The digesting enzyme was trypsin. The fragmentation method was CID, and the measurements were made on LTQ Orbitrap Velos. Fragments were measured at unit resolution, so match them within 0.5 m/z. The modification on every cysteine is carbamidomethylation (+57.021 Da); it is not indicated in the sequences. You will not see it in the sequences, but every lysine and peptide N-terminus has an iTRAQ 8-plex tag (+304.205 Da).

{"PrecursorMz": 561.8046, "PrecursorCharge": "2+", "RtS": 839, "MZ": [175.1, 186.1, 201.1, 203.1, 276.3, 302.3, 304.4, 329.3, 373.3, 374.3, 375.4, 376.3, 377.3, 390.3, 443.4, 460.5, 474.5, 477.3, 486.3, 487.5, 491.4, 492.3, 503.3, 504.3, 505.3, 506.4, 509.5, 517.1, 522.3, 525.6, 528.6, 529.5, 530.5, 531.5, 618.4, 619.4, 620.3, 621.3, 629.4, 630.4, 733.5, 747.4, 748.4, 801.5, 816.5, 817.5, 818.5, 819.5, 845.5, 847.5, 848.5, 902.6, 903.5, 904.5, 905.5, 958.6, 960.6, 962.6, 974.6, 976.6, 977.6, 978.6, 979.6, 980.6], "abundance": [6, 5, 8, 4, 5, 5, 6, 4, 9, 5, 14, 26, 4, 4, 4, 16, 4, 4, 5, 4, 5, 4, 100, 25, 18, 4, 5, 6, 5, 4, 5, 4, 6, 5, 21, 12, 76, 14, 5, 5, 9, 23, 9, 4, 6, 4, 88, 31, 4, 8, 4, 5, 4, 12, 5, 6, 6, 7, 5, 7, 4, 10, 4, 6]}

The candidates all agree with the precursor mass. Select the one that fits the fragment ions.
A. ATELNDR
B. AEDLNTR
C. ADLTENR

AEDLNTR, option B.

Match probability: 99%
Fragment ions:
175.1 → y_1
276.3 → y_2
373.3 → y_3-NH3
376.3 → b_1
377.3 → b_1 M+1
390.3 → y_3
486.3 → y_4-NH3
503.3 → y_4
504.3 → y_4 M+1
618.4 → y_5
620.3 → b_3
621.3 → b_3 M+1
733.5 → b_4
747.4 → y_6
748.4 → y_6 M+1
847.5 → b_5
848.5 → b_5 M+1